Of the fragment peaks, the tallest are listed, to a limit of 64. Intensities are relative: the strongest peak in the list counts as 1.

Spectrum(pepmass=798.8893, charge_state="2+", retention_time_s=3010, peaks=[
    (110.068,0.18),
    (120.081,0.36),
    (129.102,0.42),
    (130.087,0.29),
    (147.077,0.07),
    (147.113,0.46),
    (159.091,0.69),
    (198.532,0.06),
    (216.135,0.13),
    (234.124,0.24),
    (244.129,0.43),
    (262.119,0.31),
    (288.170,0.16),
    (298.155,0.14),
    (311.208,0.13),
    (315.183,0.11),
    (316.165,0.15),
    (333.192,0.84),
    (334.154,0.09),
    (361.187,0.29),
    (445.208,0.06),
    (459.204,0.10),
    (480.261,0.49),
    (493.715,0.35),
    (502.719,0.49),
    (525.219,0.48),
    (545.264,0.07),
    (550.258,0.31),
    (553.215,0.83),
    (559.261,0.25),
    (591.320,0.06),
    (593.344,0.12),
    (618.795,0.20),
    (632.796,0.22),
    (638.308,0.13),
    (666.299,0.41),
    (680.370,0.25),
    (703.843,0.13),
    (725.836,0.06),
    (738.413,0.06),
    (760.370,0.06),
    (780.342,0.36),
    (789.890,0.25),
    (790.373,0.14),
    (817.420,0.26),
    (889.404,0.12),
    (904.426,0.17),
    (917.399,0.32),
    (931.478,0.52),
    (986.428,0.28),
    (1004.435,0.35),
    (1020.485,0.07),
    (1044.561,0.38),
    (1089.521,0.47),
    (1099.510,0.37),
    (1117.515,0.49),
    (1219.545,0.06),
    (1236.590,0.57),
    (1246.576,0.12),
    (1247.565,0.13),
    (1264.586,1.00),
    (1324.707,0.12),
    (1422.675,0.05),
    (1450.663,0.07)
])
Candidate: no reliable match

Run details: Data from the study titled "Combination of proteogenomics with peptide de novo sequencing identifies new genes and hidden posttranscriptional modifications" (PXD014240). Species sampled: Sordaria macrospora. Sample details: strain: R19027 (wild type); genotype: wild type; genome: PRJNA391581; material: mycelium; time: 7 days; medium: BMM liquid medium; method: trypsin digestion, pH 8. Protein digestion was performed with trypsin.